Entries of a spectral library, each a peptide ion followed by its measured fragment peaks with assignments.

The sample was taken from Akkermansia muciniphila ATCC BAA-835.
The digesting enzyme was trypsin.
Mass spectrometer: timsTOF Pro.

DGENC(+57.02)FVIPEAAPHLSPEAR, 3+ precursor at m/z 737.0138
246.156	2	y2
301.116	2	GEN internal
302.099	3	b3
416.141	4	b4
433.167	2	?
485.160	2	?
520.257	1	C(+57.02)FVI internal
521.215	2	NC(+57.02)FV internal
541.137	2	?
558.152	4	?
559.285	4	y5
576.172	11	b5
578.172	1	?
587.213	1	?
589.294	2	?
598.634	3	?
599.303	2	?
615.203	1	?
632.231	4	?
635.298	2	?
637.827	55	y12++
657.351	1	?
672.359	1	?
673.362	2	?
678.220	3	?
688.200	2	?
694.369	23	y13++
695.239	2	a6
701.002	1	?
705.216	3	?
706.210	3	b6-NH3
716.367	2	?
723.235	8	b6
725.996	2	?
731.296	2	?
743.904	19	y14++
791.435	1	?
804.281	6	?
809.424	2	y7
822.306	9	b7
878.442	2	?
897.953	5	?
907.393	1	a8
918.373	2	b8-NH3
935.390	6	b8
946.468	1	?
954.470	3	y17++
977.510	5	?
977.517	2	y9
1048.553	7	y10
1091.550	2	?
1220.578	1	?
1274.647	100	y12
1274.652	1	?
1387.730	41	y13
1486.800	35	y14
1633.866	18	y15
1793.896	11	y16
1907.912	3	?
1907.939	10	y17
2037.983	2	?
2103.979	2	?
2190.999	17	?
2209.027	74	precursor
Assignment confidence: 85%

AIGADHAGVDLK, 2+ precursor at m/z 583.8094
260.195	6	y2
260.202	4	?
271.106	1	?
288.133	3	?
316.125	2	?
353.157	3	?
375.226	4	y3
381.154	2	?
414.129	1	?
418.191	1	?
424.191	2	?
428.216	5	b5
431.158	1	?
452.186	4	?
467.225	3	?
480.217	2	?
487.177	2	?
513.304	1	y5-H2O
531.310	4	y5
537.277	4	a6
539.283	2	y11-H2O++
553.285	1	?
565.274	2	b6
567.242	2	?
580.307	1	?
602.348	7	y6
608.278	2	?
636.314	9	b7
638.337	1	?
639.362	1	?
693.328	3	b8
705.295	1	?
720.354	1	?
723.303	9	?
738.377	4	?
739.411	6	y7
768.401	1	?
835.442	1	?
836.384	4	?
853.398	12	?
854.430	7	y8
867.431	1	?
907.422	14	b10
924.456	2	?
926.479	2	?
964.428	2	?
964.483	3	y10-H2O
968.454	3	?
982.446	6	?
982.492	34	y10
1020.517	2	b11
1037.461	1	?
1095.575	6	y11
1131.575	7	?
1147.599	6	?
1151.496	10	?
1166.612	100	precursor
Assignment confidence: 99%